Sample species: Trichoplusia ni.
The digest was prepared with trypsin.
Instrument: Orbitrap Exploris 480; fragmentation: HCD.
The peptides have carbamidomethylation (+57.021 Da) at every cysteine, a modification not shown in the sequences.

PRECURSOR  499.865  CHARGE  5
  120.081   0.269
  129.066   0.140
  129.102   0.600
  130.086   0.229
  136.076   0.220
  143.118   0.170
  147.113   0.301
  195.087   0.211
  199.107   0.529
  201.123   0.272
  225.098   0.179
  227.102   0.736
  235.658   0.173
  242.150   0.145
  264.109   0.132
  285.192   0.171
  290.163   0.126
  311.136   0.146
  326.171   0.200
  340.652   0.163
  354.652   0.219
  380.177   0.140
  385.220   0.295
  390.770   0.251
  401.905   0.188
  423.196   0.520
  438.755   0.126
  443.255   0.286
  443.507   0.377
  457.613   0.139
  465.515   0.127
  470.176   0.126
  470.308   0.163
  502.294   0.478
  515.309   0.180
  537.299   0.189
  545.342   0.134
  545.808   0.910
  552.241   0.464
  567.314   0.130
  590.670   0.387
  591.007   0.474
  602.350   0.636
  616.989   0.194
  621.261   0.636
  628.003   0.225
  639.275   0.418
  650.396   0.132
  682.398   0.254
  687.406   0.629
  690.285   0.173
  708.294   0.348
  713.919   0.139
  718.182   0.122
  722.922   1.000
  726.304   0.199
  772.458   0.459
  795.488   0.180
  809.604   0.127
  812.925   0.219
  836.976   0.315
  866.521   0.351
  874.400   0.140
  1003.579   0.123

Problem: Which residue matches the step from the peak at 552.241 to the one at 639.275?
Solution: The gap amounts to 87.034; the matching residue is serine (S) at residue mass 87.032.

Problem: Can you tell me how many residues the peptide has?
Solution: A total of 23 residues.

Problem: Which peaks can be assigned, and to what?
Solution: 147.113 = y1 +K, 545.342 = y4 +ERI, 682.398 = y5 +H, 795.488 = y6 +L, 866.521 = y7 +A, 1003.579 = y8 +H, 502.294 = y8^2, 545.808 = y9^2 +S, 602.350 = y10^2 +L, 401.905 = y10^3, 687.406 = y12^2 +GL, 722.922 = y13^2 +A, 772.458 = y14^2 +V, 515.309 = y14^3, 836.976 = y15^2 +E, 590.670 = y16^3 +P, 195.087 = b2 +HG, 423.196 = b4 +LD, 552.241 = b5 +E, 639.275 = b6 +S, 726.304 = b7 +S, 129.102 = y1-H2O, 130.086 = y1-NH3, 537.299 = y9-NH3^2, 713.919 = y13-H2O^2, 290.163 = b3-H2O, 621.261 = b6-H2O, 311.136 = b6-H2O^2, 708.294 = b7-H2O, 354.652 = b7-H2O^2, 129.066 = internal-AG, 199.107 = internal-PE-CO, 201.123 = internal-LS, 225.098 = internal-SH, 227.102 = internal-PE, 242.150 = internal-AGL, 326.171 = internal-PEV, 567.314 = internal-PEVAGL, 591.007 = y16^3 iso1

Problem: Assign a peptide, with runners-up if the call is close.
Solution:
1. HGLDESSPEVAGLLSHALHERIK (99%)

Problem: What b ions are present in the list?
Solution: b2, b4, b5, b6 and b7.

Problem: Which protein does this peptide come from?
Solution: Transcription initiation factor TFIID subunit 4 isoform X1 (LOC113504292, A0A7E5WNR5), residues 700 to 722.

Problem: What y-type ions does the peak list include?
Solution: y1, y4, y5, y6, y7, y8, y9, y10, y12, y13, y14, y15 and y16.